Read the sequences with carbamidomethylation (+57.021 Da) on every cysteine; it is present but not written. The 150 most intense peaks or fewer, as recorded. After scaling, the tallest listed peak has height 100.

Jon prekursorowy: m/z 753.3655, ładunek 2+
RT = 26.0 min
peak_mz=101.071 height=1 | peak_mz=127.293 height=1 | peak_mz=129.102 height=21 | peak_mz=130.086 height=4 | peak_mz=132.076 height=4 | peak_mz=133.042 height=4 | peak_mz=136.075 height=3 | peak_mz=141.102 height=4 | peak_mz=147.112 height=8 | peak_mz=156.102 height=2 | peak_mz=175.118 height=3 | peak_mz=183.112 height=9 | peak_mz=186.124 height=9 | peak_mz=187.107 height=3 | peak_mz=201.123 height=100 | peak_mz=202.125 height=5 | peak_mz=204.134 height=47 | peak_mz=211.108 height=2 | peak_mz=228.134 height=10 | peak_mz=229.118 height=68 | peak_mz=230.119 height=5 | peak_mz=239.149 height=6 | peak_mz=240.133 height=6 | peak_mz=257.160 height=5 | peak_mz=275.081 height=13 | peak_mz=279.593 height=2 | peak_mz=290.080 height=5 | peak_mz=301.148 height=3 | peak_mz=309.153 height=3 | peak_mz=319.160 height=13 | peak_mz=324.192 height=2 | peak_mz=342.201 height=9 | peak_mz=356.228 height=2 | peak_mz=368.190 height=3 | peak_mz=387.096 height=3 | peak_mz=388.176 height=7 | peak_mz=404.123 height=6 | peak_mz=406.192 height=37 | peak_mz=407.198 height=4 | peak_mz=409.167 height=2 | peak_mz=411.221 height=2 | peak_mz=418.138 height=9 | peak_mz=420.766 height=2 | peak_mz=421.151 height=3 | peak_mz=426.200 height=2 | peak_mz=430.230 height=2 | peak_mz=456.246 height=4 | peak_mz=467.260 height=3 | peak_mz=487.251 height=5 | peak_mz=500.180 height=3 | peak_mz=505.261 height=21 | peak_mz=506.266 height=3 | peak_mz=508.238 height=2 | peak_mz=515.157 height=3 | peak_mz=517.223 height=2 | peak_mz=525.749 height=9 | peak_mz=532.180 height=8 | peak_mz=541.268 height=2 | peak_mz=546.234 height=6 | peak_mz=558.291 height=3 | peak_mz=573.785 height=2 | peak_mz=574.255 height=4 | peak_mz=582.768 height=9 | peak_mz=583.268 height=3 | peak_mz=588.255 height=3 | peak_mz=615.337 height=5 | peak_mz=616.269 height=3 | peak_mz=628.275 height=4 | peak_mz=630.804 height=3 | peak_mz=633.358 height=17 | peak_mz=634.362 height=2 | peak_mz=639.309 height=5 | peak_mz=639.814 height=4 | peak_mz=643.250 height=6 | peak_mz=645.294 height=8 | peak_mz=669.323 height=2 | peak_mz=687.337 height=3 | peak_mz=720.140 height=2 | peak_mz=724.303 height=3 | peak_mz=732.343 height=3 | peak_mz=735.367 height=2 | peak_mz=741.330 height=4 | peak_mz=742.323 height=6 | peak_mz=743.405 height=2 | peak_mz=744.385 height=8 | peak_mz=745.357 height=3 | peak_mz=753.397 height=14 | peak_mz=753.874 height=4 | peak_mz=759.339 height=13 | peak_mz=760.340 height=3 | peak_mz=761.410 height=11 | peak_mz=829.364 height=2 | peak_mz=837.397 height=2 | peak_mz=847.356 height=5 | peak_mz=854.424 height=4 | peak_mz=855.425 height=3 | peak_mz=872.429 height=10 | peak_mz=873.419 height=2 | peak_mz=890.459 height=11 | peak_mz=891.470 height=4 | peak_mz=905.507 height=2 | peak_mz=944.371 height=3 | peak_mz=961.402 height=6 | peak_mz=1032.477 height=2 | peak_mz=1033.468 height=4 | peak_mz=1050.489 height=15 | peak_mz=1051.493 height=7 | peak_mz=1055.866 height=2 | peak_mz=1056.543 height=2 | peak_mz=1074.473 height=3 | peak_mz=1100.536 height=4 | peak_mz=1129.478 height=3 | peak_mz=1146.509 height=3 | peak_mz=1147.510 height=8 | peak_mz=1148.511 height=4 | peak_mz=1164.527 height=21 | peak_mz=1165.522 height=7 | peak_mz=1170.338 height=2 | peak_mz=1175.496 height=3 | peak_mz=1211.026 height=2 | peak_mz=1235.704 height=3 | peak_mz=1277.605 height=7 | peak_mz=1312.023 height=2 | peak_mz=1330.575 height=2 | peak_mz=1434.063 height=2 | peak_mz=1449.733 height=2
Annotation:
147.11	y1
204.13	y2
319.16	y3
406.19	y4
505.26	y5
633.36	y6
761.41	y7
890.46	y8
1050.49	y9
525.75	y9²⁺
1164.53	y10
582.77	y10²⁺
1277.61	y11
639.31	y11²⁺
229.12	b2
342.20	b3
456.25	b4
616.27	b5
1100.54	b9
129.10	y1-H2O
130.09	y1-NH3
186.12	y2-H2O
187.11	y2-NH3
301.15	y3-H2O
388.18	y4-H2O
487.25	y5-H2O
615.34	y6-H2O
743.41	y7-H2O
744.39	y7-NH3
873.42	y8-NH3
1032.48	y9-H2O
1033.47	y9-NH3
1146.51	y10-H2O
1147.51	y10-NH3
574.26	y10-NH3²⁺
630.80	y11-NH3²⁺
687.34	y12-NH3²⁺
211.11	b2-H2O
324.19	b3-H2O
201.12	a2
228.13	int. LN
257.16	int. QK
275.08	int. NC
290.08	int. CE
356.23	int. QKV
404.12	int. NCE
418.14	int. CEQ
430.23	int. KVSD
532.18	int. NCEQ
546.23	int. CEQK
101.07	imm(Q)
133.04	imm(C(cam))
202.13	a2+i
230.12	b2+i
407.20	y4+i
506.27	y5+i
583.27	y10²⁺+i
634.36	y6+i
639.81	y11²⁺+i
891.47	y8+i
1051.49	y9+i
1148.51	y10-NH3+i
1165.52	y10+i
Top hit: DLLNCEQKVSDGK
Conf.: 99%
PTMs: only the fixed ones | Chemical formula: C61H104N18O24S | Backbone bonds with an ion: 11 of 12

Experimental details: Sample details: run type: standard. The technique used to fragment the peptides was HCD. These are synthetic peptides, not a digest.